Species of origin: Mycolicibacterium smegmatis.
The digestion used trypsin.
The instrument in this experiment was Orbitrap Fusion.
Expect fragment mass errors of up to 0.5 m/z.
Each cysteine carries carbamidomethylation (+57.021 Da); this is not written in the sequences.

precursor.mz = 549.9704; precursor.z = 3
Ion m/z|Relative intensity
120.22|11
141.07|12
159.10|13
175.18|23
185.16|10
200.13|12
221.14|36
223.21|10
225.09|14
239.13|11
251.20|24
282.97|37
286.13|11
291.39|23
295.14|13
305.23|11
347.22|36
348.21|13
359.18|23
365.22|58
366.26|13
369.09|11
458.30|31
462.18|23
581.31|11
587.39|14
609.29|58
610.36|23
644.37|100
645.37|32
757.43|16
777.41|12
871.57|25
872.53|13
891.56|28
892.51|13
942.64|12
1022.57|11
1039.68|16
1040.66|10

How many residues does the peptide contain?
Number of residues: 15.

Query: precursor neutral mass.
Mass (neutral) 1646.889 Da, computed as (m/z − 1.00728) × 3.

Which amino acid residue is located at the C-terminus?
It is arginine (R).

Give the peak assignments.
175.18 y1 | 359.18 y3 | 458.30 y4 | 587.39 y5 | 644.37 y6 | 757.43 y7 | 871.57 y8 | 942.64 y9 | 1039.68 y10 | 251.20 b2 | 365.22 b3 | 462.18 b4 | 609.29 b5 | 305.23 b5++ | 777.41 b7 | 891.56 b8 | 1022.57 y10-NH3 | 347.22 b3-H2O | 223.21 a2 | 581.31 a5 | 120.22 F immonium | 366.26 b3 M+1 | 610.36 b5 M+1 | 872.53 y8 M+1 | 892.51 b8 M+1 | 1040.66 y10 M+1

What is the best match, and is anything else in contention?
HLNPFPANLGEVLAR (very strong)

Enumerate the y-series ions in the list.
y1, y3, y4, y5, y6, y7, y8, y9 and y10.

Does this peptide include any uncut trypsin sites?
No, none.

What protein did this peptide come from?
Pyruvate synthase (MSMEG_4646, A0R171), residues 551 to 565.

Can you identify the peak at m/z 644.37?
Peak at m/z 644.37, assigned y6: the last 6 residues (GEVLAR), charge 1+.